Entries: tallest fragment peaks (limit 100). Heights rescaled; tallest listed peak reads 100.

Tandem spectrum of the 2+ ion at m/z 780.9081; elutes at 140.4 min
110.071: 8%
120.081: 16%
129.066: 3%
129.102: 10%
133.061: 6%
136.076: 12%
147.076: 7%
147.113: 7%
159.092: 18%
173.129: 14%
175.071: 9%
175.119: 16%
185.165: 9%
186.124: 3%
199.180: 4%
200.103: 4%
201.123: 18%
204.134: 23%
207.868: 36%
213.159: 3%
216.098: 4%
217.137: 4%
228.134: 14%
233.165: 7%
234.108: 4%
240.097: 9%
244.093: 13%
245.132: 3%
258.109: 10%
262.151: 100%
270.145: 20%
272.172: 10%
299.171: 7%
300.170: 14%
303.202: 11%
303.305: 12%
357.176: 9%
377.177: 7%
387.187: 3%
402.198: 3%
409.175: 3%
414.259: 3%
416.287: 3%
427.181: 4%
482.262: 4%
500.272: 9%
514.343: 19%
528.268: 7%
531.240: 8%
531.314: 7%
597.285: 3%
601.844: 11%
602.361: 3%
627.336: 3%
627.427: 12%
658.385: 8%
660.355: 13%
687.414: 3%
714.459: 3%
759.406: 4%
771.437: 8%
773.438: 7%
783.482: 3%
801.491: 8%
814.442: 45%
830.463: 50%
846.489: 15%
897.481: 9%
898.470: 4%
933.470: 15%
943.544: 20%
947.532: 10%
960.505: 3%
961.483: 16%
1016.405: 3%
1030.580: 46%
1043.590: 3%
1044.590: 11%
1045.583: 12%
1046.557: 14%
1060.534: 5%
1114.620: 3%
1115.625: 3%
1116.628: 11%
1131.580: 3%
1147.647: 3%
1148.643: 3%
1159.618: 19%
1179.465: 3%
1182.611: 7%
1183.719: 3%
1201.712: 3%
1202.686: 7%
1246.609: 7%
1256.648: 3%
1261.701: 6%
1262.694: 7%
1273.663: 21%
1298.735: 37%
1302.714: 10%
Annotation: 129.102 (y1-H2O), 147.076 (a2), 147.113 (y1), 175.071 (b2), 186.124 (y2-H2O), 204.134 (y2), 270.145 (b3-H2O), 303.202 (y3), 357.176 (int(LNE)), 387.187 (int(ESLG)), 402.198 (b4), 416.287 (y4), 531.240 (b5), 531.314 (y5), 660.355 (y6), 773.438 (y7), 830.463 (y8), 943.544 (y9), 1030.580 (y10), 1159.618 (y11), 1273.663 (y12)
Ranking:
1. SSLNESLGLEDLVGK | secure, 99%
PTMs: none | Formula: C66H113N17O26 | Mass error: -1.7 ppm | Bond coverage: 13 of 14 | Protein: Sperm-associated antigen 5 (Spag5, Q7TME2) | Protein positions: 160-174 | Observed mass: 1559.802 Da

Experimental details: Species sampled: Mus musculus. Sample details: strain: TSGFP trophoblast stem cell line; material: trophoblast stem cells; genotype: Tbl1x-3xFlag overexpression; treatment: PD0325901; dose: 3 µM; extract: anti-FLAG co-immunoprecipitation of nuclear extract, on-bead digest; method: Q Exactive HF. Digested with trypsin. Fragmented by HCD.